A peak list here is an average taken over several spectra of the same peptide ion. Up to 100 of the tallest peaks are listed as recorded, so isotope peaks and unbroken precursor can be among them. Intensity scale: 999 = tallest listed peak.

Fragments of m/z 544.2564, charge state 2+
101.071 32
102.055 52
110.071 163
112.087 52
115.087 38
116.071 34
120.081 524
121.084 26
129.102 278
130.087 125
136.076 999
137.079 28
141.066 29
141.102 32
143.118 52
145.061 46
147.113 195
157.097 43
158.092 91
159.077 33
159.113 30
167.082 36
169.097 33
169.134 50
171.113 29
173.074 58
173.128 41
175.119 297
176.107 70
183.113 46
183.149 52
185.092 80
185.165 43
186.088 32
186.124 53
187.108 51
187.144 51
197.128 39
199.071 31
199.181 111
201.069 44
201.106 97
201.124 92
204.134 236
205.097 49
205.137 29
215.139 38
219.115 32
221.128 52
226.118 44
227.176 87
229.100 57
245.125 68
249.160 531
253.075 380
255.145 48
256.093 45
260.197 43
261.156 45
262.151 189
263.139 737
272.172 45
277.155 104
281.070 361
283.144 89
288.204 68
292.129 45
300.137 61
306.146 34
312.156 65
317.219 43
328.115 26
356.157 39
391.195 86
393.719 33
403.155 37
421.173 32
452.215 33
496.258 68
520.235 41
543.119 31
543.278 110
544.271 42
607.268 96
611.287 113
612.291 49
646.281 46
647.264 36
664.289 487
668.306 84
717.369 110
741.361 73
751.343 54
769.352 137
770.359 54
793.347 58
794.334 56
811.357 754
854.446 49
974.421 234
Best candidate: IYFGSEESR
Estimated probability: 99%
Also possible: nothing close
Modified residues: none; Elemental formula: C48H70N12O17; Explained intensity: 46%; Species: Escherichia coli; Residues whose order the peaks leave open: none
Ion assignments:
  175.119 y1+
  262.151 y2+
  391.195 y3+
  520.235 y4+
  607.268 y5+
  664.289 y6+
  811.357 y7+
  974.421 y8+
  277.155 b2+
  158.092 y1-NH3+
  245.125 y2-NH3+
  646.281 y6-H2O+
  647.264 y6-NH3+
  793.347 y7-H2O+
  794.334 y7-NH3+
  249.160 a2+
  145.061 int GS
  205.097 int FG
  292.129 int FGS
  421.173 int FGSE
  102.055 imm E
  112.087 imm R-NH3
  120.081 imm F
  136.076 imm Y
  121.084 imm F 13C
  137.079 imm Y 13C

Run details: The material is from Escherichia coli. Peptides were fragmented with HCD.